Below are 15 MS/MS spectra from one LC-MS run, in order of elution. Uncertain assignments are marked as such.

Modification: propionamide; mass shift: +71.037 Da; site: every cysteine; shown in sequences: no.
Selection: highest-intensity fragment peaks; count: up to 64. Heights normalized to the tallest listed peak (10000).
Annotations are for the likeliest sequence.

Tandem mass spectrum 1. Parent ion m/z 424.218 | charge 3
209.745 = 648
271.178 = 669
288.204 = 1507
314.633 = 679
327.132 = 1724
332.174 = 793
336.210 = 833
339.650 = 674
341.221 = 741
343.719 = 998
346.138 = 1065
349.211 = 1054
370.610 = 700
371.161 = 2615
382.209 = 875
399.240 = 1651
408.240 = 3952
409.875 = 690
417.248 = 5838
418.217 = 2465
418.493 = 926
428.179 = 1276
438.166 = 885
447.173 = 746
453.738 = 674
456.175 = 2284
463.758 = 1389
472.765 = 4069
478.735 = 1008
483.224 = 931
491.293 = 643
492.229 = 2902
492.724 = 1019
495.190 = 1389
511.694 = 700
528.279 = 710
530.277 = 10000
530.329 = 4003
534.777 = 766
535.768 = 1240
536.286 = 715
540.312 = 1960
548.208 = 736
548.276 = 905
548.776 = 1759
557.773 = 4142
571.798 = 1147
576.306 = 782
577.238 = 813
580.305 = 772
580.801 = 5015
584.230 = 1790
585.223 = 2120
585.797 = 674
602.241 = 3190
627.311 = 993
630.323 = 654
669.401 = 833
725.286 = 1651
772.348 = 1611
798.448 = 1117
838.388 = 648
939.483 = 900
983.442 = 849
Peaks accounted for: y2 = 288.204, y3 = 417.248, y4 = 530.329, y5^2 = 343.719, y6^2 = 408.240, y7^2 = 472.765, y8^2 = 530.277, y9^2 = 571.798, b3 = 327.132, b4 = 456.175, b5 = 585.223, b6^2 = 371.161, b8 = 983.442, b8^2 = 492.229, b9^2 = 548.776, y2-NH3 = 271.178, y3-H2O = 399.240, y5-NH3 = 669.401, y6-NH3 = 798.448, y7-H2O^2 = 463.758, b4-H2O = 438.166, b8-H2O^2 = 483.224, a4 = 428.179, parent-H2O^3 = 418.217, internal-EERL = 528.279
Candidate sequences:
1. QT[Dehydrated]DEERLELR (80%)

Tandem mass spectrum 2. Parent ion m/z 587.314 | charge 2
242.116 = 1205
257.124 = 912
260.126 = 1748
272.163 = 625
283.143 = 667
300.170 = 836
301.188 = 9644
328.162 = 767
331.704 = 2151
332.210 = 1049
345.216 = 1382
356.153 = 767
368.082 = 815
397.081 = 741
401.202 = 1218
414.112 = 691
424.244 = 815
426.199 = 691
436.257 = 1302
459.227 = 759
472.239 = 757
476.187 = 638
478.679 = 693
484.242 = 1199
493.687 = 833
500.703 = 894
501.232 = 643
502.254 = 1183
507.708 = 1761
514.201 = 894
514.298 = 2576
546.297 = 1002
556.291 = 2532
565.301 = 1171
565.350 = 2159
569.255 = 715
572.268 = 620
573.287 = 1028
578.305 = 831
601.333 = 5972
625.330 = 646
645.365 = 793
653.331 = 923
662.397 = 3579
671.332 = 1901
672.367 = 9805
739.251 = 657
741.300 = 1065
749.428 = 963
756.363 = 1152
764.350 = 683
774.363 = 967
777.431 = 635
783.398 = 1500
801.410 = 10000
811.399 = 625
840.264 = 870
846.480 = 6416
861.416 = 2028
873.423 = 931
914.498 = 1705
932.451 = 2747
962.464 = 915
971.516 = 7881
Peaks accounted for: y5 = 672.367, y7 = 914.498, b3 = 260.126, b5 = 502.254, b7 = 801.410, b3-H2O = 242.116, b5-H2O = 484.242, b7-H2O = 783.398, parent-H2O^2 = 578.305
Candidate sequences:
1. GTTIEWLEPK (25%)

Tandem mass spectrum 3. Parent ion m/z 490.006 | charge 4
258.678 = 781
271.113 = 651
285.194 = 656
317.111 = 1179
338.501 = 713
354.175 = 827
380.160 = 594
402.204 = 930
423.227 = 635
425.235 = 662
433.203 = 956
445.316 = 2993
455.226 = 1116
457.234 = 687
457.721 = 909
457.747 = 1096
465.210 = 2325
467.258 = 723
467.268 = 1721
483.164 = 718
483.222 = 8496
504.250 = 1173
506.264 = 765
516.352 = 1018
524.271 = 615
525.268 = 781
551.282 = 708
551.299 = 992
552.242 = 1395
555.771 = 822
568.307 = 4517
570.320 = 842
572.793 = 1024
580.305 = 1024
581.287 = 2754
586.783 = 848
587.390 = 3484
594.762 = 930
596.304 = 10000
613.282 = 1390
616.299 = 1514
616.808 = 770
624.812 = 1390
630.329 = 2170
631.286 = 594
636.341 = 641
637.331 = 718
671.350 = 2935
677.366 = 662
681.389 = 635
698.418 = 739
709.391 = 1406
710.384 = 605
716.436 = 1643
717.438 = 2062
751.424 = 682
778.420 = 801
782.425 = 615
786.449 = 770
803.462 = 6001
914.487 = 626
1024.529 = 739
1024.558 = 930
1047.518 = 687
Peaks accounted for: y4 = 445.316, y5 = 516.352, y5^2 = 258.678, y6 = 587.390, y7 = 716.436, y8 = 803.462, y10 = 1047.518, y10^2 = 524.271, y11^2 = 581.287, y12^2 = 624.812, b4 = 354.175, b5 = 483.222, b6 = 596.304, b7 = 709.391, y7-H2O = 698.418, y8-NH3 = 786.449, y9-H2O = 914.487, y9-H2O^2 = 457.747, y12-NH3^2 = 616.299, b5-H2O = 465.210, b8-H2O = 778.420, b10-H2O^2 = 504.250, a5 = 455.226, a6 = 568.307, internal-SND = 317.111
Candidate sequences:
1. E[Dehydrated]GGKELLSNDESEAAGLKK (50%)
2. EGGKE[Dehydrated]LLSNDESEAAGLKK (40%)
Protein match: PH and SEC7 domain-containing protein 3 (PSD3, Q9NYI0)

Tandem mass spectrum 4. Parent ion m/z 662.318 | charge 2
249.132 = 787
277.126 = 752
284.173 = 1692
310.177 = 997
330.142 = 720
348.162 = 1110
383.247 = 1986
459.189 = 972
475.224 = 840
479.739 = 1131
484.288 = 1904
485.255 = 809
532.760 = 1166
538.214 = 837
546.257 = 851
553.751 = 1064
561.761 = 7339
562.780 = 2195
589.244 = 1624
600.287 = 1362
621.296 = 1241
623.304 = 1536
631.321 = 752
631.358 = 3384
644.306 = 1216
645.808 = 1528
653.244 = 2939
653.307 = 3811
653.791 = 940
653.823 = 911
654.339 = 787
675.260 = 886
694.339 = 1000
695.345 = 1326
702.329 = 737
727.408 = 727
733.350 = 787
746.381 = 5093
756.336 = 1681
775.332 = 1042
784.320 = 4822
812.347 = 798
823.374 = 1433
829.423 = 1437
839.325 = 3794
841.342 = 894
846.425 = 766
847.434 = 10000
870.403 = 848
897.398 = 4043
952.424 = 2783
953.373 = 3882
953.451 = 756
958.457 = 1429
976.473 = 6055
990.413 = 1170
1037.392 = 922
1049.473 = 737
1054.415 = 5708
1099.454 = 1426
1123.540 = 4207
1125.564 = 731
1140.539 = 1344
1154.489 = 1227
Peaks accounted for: y2 = 284.173, y3 = 383.247, y4 = 484.288, y5 = 631.358, y6 = 746.381, y7 = 847.434, y8 = 976.473, y9 = 1123.540, b3 = 348.162, y7-H2O = 829.423, y8-H2O = 958.457, y8-H2O^2 = 479.739, y9-NH3^2 = 553.751, b3-H2O = 330.142, b4-H2O = 459.189, b6-H2O = 675.260, parent-H2O^2 = 653.307, parent-NH3^2 = 653.791, internal-FTVH = 485.255
Candidate sequences:
1. EAFETDFTVHK (99%)
Monoisotopic mass: 1322.6143 Da
Share of listed intensity explained: 39%
Protein match: Spectrin alpha chain, non-erythrocytic 1 (SPTAN1, Q13813)

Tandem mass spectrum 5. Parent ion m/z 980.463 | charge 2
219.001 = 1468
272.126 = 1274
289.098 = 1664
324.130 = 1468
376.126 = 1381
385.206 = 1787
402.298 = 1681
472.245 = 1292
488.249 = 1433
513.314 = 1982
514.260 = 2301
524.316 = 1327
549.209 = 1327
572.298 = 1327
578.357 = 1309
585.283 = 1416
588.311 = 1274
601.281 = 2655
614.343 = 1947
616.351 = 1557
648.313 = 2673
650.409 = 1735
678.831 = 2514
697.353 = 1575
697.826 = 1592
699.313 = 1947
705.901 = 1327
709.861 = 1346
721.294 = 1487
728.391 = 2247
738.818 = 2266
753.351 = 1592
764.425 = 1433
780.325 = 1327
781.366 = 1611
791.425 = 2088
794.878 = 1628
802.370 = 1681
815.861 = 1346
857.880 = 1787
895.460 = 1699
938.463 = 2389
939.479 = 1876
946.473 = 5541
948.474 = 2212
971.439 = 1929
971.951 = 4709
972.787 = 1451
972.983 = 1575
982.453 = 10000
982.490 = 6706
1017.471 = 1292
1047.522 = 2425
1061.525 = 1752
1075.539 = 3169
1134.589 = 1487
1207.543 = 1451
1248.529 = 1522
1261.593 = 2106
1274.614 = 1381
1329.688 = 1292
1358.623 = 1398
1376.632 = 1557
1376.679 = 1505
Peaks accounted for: y6 = 764.425, y7 = 938.463, y8 = 1075.539, y10 = 1261.593, y13^2 = 802.370, b6 = 585.283, b7 = 699.313, b14^2 = 780.325, y11-NH3 = 1358.623, y14-H2O^2 = 857.880, b13-NH3^2 = 721.294, parent-H2O^2 = 971.439, parent-NH3^2 = 971.951
Candidate sequences:
1. GVAEVENGEHCDFTILR (65%)

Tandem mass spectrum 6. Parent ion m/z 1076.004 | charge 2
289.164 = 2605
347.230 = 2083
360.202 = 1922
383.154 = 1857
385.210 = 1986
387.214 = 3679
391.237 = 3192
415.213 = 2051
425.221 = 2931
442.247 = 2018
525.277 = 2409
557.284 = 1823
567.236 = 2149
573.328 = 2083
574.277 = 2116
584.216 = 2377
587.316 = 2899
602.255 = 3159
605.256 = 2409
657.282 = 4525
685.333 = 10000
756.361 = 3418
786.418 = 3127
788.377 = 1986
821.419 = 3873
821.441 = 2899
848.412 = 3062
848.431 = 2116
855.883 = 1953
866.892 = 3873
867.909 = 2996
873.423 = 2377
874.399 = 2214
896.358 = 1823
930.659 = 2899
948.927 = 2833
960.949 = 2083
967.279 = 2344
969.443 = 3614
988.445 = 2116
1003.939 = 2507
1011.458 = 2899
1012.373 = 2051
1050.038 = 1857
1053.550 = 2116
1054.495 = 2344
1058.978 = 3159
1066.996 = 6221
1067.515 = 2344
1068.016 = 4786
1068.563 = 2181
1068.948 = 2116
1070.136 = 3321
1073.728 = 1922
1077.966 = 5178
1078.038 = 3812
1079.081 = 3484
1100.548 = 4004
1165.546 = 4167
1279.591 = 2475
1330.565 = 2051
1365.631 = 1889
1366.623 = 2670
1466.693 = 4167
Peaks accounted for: y2 = 289.164, y3 = 360.202, y6 = 587.316, y8 = 821.419, y13 = 1365.631, y14 = 1466.693, y16^2 = 866.892, b6 = 685.333, b8 = 873.423, b9 = 988.445, b12 = 1330.565, y4-NH3 = 442.247, b12-NH3^2 = 657.282, parent-H2O^2 = 1066.996, parent-NH3^2 = 1067.515, parent-NH3^2 iso1 = 1068.016, y13 iso1 = 1366.623
Candidate sequences:
1. LTGFHETSN[Deamidated]INDFSAGVANR (45%)
2. LTGFHETSNIN[Deamidated]DFSAGVANR (5%)

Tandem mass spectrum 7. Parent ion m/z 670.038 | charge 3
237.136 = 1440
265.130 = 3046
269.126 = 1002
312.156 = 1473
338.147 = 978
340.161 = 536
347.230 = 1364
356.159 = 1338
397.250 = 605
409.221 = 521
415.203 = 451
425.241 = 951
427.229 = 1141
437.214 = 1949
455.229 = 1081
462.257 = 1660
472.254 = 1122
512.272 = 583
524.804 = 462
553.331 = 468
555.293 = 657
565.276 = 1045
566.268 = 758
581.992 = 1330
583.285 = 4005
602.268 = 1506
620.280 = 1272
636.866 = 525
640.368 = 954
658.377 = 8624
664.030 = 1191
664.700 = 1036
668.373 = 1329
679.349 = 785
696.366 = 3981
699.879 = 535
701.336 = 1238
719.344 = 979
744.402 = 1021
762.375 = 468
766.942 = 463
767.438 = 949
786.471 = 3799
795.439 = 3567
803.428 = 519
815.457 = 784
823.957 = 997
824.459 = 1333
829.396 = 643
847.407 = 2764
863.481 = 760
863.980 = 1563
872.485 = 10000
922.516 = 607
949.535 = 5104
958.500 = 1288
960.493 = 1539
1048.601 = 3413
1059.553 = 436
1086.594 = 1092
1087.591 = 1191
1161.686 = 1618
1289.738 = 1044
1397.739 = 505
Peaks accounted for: y3 = 347.230, y4 = 462.257, y6 = 658.377, y7 = 786.471, y8 = 949.535, y9 = 1048.601, y9^2 = 524.804, y10 = 1161.686, y11 = 1289.738, y14^2 = 766.942, y15^2 = 795.439, y16^2 = 823.957, y17^2 = 872.485, y17^3 = 581.992, b2 = 265.130, b7 = 620.280, b8 = 719.344, b9 = 847.407, b10 = 960.493, b11 = 1059.553, y6-H2O = 640.368, y11-NH3^2 = 636.866, y16-NH3^2 = 815.457, y17-H2O^2 = 863.481, y17-NH3^2 = 863.980, b7-H2O = 602.268, b8-H2O = 701.336, b9-H2O = 829.396, b9-H2O^2 = 415.203, a2 = 237.136, parent-H2O^3 = 664.030, internal-PGGG = 269.126, internal-PVD = 312.156, internal-PGGGS = 356.159, internal-PVDL = 425.241, internal-PVDLS = 512.272, y16^2 iso1 = 824.459
Candidate sequences:
1. [Formyl]-HVPGGGSVQIVYKPVDLSK (70%)

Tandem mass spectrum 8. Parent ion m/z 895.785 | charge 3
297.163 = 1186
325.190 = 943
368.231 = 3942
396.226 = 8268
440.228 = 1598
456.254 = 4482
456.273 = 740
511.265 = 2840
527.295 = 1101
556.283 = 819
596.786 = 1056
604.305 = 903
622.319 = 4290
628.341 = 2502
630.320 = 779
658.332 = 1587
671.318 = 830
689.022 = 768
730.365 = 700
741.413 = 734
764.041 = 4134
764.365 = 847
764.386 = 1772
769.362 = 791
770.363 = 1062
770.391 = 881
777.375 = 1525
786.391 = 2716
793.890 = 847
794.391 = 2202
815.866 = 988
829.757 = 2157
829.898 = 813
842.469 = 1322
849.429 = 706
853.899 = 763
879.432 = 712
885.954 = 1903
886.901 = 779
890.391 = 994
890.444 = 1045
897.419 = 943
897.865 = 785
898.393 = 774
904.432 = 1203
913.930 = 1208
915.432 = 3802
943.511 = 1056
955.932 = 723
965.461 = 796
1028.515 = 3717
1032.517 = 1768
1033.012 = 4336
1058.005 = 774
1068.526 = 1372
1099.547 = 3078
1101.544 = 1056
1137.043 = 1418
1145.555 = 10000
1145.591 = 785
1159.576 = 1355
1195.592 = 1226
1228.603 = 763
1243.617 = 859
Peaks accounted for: y5 = 440.228, y6 = 511.265, y7 = 658.332, y8 = 786.391, y9 = 915.432, y10 = 1028.515, y11 = 1099.547, y19^2 = 1032.517, y21^2 = 1145.555, y23^2 = 1243.617, b5 = 396.226, b7 = 622.319, b15^2 = 793.890, b17^2 = 885.954, y8-NH3 = 769.362, y9-H2O = 897.419, y9-NH3 = 898.393, y21-NH3^2 = 1137.043, b7-H2O = 604.305, a5 = 368.231, internal-GAPV = 325.190
Candidate sequences:
1. AGAPVPEPPKEEQQQALEQFAAAAAH (90%)
Monoisotopic mass: 2684.3194 Da
Share of listed intensity explained: 51%
Protein match: Band 4.1-like protein 3 (EPB41L3, Q9Y2J2)

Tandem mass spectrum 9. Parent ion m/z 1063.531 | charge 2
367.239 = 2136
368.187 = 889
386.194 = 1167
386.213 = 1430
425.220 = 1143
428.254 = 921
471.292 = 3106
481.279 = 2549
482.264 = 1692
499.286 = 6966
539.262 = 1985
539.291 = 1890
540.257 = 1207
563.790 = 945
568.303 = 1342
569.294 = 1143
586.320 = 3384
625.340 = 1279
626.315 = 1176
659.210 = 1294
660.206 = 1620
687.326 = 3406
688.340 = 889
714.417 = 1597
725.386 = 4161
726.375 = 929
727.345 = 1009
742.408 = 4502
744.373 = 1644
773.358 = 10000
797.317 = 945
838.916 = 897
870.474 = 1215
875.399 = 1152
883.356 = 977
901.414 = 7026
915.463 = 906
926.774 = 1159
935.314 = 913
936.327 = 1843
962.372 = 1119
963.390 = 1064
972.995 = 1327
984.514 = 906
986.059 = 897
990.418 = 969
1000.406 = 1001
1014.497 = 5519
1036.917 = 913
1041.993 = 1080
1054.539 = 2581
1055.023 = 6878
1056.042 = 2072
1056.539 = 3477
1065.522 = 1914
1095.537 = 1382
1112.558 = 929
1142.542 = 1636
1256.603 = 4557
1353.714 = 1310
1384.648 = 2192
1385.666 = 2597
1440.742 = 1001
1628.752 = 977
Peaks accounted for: y3 = 425.220, y4 = 539.262, y6 = 773.358, y7 = 901.414, y8 = 1014.497, y9 = 1142.542, y10 = 1256.603, y11 = 1384.648, b5 = 499.286, b6 = 586.320, b8 = 742.408, b9 = 870.474, b10 = 984.514, b11 = 1112.558, b13 = 1353.714, b14 = 1440.742, b4-H2O = 368.187, b5-H2O = 481.279, b5-NH3 = 482.264, b6-H2O = 568.303, b6-NH3 = 569.294, b7-H2O = 625.340, b7-NH3 = 626.315, b8-NH3 = 725.386, b11-NH3 = 1095.537, a5 = 471.292, a8 = 714.417, parent-H2O^2 = 1054.539, parent-NH3^2 = 1055.023
Candidate sequences:
1. LANSLSGVQNQLQSFNSYR (99%)
Monoisotopic mass: 2125.0552 Da
Share of listed intensity explained: 63%
Protein match: Spectrin beta chain, non-erythrocytic 2 (SPTBN2, O15020)

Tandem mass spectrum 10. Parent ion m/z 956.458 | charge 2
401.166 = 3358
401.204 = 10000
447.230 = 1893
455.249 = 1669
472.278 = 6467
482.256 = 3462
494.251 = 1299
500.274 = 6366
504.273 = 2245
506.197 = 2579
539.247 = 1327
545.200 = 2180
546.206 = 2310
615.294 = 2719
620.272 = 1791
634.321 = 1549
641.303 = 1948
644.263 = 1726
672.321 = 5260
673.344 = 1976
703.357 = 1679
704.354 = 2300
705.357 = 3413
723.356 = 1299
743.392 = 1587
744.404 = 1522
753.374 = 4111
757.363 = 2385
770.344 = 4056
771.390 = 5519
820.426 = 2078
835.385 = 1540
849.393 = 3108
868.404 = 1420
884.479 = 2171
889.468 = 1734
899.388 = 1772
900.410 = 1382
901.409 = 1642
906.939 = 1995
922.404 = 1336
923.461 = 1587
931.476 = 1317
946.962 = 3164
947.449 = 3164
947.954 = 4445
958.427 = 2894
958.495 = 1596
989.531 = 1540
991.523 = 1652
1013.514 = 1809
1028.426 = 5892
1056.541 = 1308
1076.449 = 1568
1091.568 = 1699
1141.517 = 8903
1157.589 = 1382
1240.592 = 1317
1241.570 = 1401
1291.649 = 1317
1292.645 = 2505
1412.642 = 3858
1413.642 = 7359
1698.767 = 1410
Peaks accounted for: y5 = 641.303, y6 = 770.344, y7 = 899.388, y8 = 1028.426, y9 = 1141.517, y10 = 1240.592, y12 = 1412.642, y15^2 = 849.393, b4 = 401.204, b5 = 500.274, b6 = 615.294, b7 = 672.321, b8 = 771.390, b9 = 884.479, b10 = 1013.514, b5-H2O = 482.256, b8-H2O = 753.374, a5 = 472.278, a8 = 743.392, parent-H2O^2 = 947.449, parent-NH3^2 = 947.954, internal-ADVN[Deamidated] = 401.166
Candidate sequences:
1. TLADVN[Deamidated]GVIEEEFTM[Oxidation]AR (98%)
Monoisotopic mass: 1910.8932 Da
Share of listed intensity explained: 53%
Protein match: Kinesin heavy chain isoform 5C (KIF5C, O60282)

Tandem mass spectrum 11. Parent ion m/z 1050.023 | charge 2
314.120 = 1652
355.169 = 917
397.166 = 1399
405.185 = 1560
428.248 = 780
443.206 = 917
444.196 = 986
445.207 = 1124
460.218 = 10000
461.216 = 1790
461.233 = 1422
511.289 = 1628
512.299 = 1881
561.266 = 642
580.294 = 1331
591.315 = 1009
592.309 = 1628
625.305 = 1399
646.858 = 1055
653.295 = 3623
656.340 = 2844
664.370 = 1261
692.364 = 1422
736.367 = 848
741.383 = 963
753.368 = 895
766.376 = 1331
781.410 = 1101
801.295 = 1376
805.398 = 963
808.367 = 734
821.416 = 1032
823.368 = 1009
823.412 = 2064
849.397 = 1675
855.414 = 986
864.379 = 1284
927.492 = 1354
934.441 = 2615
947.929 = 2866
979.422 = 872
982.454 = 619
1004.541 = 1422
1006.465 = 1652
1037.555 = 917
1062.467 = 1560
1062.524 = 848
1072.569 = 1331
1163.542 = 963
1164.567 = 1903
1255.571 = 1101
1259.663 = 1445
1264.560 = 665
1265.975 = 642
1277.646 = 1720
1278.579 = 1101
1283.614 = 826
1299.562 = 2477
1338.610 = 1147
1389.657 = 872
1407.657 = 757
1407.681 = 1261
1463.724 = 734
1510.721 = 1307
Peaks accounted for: y4 = 591.315, y7 = 934.441, y8 = 1062.524, y9 = 1163.542, y11 = 1407.681, b5 = 428.248, b7 = 692.364, b8 = 823.412, y3-H2O = 460.218, y11-H2O = 1389.657, b6-H2O = 511.289, b8-H2O = 805.398, a7 = 664.370, internal-LW[Oxidation]E = 445.207
Candidate sequences:
1. AVIGSTYMLTQDEVLW[Oxidation]EK (35%)

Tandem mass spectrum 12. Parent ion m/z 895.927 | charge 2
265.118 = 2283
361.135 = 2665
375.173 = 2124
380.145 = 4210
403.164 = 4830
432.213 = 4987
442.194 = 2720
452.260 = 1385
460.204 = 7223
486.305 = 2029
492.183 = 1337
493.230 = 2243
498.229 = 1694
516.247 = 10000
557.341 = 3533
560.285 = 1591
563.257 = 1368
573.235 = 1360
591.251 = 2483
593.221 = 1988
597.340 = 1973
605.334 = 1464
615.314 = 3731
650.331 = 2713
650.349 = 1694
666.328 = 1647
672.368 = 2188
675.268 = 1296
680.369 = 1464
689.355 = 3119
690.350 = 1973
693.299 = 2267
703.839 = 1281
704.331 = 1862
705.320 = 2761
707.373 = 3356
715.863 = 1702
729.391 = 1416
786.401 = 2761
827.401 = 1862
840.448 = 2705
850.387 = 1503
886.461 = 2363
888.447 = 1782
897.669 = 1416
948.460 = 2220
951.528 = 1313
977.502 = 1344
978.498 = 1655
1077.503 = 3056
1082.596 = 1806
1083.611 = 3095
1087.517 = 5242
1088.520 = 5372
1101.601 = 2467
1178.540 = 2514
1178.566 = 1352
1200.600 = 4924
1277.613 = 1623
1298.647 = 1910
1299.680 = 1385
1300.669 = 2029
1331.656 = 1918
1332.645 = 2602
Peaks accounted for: y4 = 486.305, y5 = 557.341, y6 = 672.368, y7 = 729.391, y8 = 786.401, y11 = 1087.517, y12 = 1200.600, y13 = 1331.656, y13^2 = 666.328, y14^2 = 715.863, b4 = 361.135, b5 = 460.204, b6 = 591.251, b7 = 704.331, b5-H2O = 442.194, b6-H2O = 573.235, y11 iso1 = 1088.520
Candidate sequences:
1. ASSDVMLN[Ammonia-loss]GFGGDAPTLR (70%)

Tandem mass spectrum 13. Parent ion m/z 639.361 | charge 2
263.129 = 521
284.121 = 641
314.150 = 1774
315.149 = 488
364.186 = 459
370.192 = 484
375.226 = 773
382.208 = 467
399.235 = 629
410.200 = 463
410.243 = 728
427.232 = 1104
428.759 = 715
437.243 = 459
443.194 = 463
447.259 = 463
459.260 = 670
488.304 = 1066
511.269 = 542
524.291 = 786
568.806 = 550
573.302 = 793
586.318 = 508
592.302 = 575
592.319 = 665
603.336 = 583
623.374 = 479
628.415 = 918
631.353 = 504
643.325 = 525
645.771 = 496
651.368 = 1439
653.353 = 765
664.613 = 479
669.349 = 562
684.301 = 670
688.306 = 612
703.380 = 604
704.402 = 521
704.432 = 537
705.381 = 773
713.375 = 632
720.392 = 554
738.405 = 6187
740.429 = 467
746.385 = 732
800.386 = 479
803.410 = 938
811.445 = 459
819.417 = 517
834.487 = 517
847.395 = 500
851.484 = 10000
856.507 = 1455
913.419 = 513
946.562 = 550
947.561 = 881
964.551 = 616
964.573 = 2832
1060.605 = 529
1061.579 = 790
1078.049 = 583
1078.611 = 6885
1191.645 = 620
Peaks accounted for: y3 = 375.226, y4 = 488.304, y5 = 651.368, y6 = 738.405, y7 = 851.484, y8 = 964.573, y9 = 1078.611, b3 = 314.150, b4 = 427.232, y6-H2O = 720.392, y8-H2O = 946.562, y8-NH3 = 947.561, y9-H2O = 1060.605, y9-NH3 = 1061.579, b4-NH3 = 410.200, a4 = 399.235, internal-LSY = 364.186
Candidate sequences:
1. AQNILSYLDLK (99%)
Monoisotopic mass: 1276.7027 Da
Share of listed intensity explained: 56%
Protein match: BAG family molecular chaperone regulator 5 (BAG5, Q9UL15)

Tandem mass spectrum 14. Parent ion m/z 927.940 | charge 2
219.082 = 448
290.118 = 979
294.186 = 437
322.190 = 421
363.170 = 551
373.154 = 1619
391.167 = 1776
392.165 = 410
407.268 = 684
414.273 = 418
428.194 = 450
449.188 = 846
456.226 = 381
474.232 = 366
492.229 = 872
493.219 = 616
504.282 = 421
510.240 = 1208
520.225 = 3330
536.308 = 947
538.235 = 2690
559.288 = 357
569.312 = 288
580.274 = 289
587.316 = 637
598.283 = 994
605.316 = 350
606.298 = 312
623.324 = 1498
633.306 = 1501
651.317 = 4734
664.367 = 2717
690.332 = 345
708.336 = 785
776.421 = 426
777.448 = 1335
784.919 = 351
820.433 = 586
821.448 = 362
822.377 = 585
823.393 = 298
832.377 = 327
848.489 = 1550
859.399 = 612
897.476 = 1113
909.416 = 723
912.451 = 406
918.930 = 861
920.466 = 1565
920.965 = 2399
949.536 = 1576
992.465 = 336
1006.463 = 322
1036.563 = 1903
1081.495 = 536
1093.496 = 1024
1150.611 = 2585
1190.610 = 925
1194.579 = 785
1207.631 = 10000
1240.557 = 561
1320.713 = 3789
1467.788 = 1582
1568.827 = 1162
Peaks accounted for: y2 = 322.190, y7 = 859.399, y8 = 1006.463, y9 = 1093.496, y10 = 1240.557, y9-H2O^2 = 538.235, b6-NH3 = 598.283, b8-NH3 = 832.377, parent-H2O^2 = 918.930
Candidate sequences:
1. QSLTNAFSFSESSFFR (70%)

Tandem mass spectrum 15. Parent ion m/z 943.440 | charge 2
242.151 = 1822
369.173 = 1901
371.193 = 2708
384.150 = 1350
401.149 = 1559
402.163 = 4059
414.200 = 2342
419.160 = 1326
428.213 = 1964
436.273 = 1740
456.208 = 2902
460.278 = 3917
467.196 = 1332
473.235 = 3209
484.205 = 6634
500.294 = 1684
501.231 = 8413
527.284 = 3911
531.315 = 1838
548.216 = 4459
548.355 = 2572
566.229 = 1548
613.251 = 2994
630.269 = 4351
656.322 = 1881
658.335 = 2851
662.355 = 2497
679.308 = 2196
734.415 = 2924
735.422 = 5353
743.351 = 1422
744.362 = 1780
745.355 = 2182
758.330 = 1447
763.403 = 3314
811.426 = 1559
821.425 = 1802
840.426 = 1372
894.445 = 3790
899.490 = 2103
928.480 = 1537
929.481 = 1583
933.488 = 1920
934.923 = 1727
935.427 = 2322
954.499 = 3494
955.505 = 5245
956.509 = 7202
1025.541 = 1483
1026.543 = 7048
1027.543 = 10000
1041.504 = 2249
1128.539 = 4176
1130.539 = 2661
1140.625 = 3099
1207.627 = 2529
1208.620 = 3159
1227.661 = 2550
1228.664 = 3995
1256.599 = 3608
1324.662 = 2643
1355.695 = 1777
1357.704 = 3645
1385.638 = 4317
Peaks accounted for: y4 = 460.278, y5 = 531.315, y6 = 662.355, y7 = 763.403, y8 = 894.445, y9 = 1041.504, y10 = 1128.539, y11 = 1256.599, y12 = 1385.638, b4 = 402.163, b5 = 501.231, b6 = 630.269, b7 = 758.330, b4-H2O = 384.150, b5-NH3 = 484.205, b6-NH3 = 613.251, a5 = 473.235, parent-NH3^2 = 934.923, internal-SFMT = 467.196, parent-NH3^2 iso1 = 935.427
Candidate sequences:
1. N[Deamidated]ATNVEQSFMTMAAEIK (75%)
2. NATN[Deamidated]VEQSFMTMAAEIK (25%)
Protein match: Ras-related protein Rab-1A (RAB1A, P62820)

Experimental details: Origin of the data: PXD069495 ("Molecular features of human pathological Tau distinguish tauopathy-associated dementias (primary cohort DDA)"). Material from Homo sapiens was analysed. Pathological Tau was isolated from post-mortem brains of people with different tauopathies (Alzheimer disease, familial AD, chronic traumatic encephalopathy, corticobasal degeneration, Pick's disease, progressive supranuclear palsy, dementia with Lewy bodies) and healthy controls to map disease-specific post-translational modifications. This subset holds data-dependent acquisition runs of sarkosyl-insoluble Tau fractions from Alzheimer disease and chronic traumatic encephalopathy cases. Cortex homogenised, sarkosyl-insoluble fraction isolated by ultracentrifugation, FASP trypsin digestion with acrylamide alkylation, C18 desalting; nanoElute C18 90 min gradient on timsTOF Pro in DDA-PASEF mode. The sample: material: cerebral cortex; clinical group: chronic traumatic encephalopathy; extract: sarkosyl-insoluble fraction. The digest was prepared with trypsin. Mass spectrometer used: timsTOF Pro.